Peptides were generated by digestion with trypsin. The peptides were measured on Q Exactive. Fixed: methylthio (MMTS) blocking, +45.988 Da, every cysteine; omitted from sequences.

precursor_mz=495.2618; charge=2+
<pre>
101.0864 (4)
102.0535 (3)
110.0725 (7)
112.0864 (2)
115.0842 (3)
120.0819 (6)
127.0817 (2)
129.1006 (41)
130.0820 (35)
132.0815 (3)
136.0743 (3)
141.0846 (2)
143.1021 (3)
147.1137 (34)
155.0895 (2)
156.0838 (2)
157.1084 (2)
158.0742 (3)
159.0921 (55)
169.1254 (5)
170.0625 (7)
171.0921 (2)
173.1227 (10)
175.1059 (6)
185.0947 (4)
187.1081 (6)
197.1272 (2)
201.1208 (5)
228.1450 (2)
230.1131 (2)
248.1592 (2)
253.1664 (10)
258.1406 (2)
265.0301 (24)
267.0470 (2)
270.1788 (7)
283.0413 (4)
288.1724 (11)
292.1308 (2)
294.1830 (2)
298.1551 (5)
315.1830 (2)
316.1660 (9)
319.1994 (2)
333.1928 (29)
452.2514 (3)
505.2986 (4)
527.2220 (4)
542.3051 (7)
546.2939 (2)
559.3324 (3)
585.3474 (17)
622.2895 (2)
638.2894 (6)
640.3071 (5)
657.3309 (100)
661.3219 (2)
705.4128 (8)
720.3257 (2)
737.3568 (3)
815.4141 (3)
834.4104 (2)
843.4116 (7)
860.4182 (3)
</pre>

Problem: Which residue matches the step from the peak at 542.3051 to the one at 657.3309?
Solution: The gap comes to 115.0258. The residue that fits is aspartate (D), residue mass 115.0269.

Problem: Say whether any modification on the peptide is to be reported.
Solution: None to report.

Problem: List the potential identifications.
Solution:
#1 IRGTNDWK - good

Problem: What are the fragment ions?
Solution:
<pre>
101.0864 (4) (none)
102.0535 (3) (none)
110.0725 (7) (none)
112.0864 (2) (immonium R-NH3)
115.0842 (3) (none)
120.0819 (6) (none)
127.0817 (2) (none)
129.1006 (41) (y1-H2O)
130.0820 (35) (none)
132.0815 (3) (none)
136.0743 (3) (none)
141.0846 (2) (none)
143.1021 (3) (none)
147.1137 (34) (y1)
155.0895 (2) (none)
156.0838 (2) (none)
157.1084 (2) (none)
158.0742 (3) (none)
159.0921 (55) (immonium W)
169.1254 (5) (none)
170.0625 (7) (none)
171.0921 (2) (none)
173.1227 (10) (none)
175.1059 (6) (none)
185.0947 (4) (none)
187.1081 (6) (none)
197.1272 (2) (none)
201.1208 (5) (none)
228.1450 (2) (none)
230.1131 (2) (none)
248.1592 (2) (none)
253.1664 (10) (b2-NH3)
258.1406 (2) (none)
265.0301 (24) (none)
267.0470 (2) (none)
270.1788 (7) (none)
283.0413 (4) (none)
288.1724 (11) (none)
292.1308 (2) (none)
294.1830 (2) (none)
298.1551 (5) (none)
315.1830 (2) (y2-H2O)
316.1660 (9) (y2-NH3)
319.1994 (2) (none)
333.1928 (29) (y2)
452.2514 (3) (none)
505.2986 (4) (none)
527.2220 (4) (none)
542.3051 (7) (b5)
546.2939 (2) (none)
559.3324 (3) (none)
585.3474 (17) (none)
622.2895 (2) (none)
638.2894 (6) (none)
640.3071 (5) (b6-NH3)
657.3309 (100) (b6)
661.3219 (2) (none)
705.4128 (8) (none)
720.3257 (2) (y6)
737.3568 (3) (none)
815.4141 (3) (a7)
834.4104 (2) (none)
843.4116 (7) (b7)
860.4182 (3) (none)
</pre>

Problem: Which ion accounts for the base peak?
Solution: That peak, m/z 657.3309, is b6: the first 6 residues (IRGTND), charge 1+.

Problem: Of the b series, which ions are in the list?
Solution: b5, b6 and b7.